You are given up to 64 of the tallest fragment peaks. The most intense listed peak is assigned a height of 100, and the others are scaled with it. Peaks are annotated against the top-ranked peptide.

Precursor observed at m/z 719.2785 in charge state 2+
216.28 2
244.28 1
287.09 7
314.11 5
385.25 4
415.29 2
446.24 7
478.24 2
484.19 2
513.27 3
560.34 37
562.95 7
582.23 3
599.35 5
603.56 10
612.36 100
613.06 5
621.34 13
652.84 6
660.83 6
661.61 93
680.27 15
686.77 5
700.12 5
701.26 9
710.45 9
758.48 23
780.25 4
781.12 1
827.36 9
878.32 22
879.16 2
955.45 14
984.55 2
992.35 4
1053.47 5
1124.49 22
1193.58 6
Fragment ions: y2 +S[Phospho]Q (314.11); y3 +A (385.25); y4 +Q (513.27); y5 +S[Phospho] (680.27); y7 +PT (878.32); y8 +N (992.35); b2 +[TMT6plex]-SE (446.24); b3 +N (560.34); b5 +PT (758.48); b7 +S[Phospho]Q (1053.47); b8 +A (1124.49); y2-H3PO4 (216.28); y3-H3PO4 (287.09); y4-H3PO4 (415.29); y5-H3PO4 (582.23); y7-H3PO4 (780.25); b6-H3PO4 (827.36); b7-H3PO4 (955.45); b9-H3PO4 (1193.58); precursor-H2O²⁺ (710.45); y7-H3PO4+i (781.12); y7+i (879.16)
Plausible peptides:
  [TMT6plex]-SENPTS[Phospho]QAS[Phospho]Q (confidence 95%)
Chemical formula: C48[13C]4H87N14[15N]O28P2
Calculated mass: 1436.5425 Da
Error: -0.0 ppm
Intensity explained: 43%
Organism: Homo sapiens

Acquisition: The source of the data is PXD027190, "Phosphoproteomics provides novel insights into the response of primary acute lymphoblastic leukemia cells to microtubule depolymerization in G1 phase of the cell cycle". Biological source: Homo sapiens. The proteins were cleaved with trypsin. The spectra were recorded on Orbitrap Fusion Lumos. MS2 resolution: low (0.5 m/z tolerance).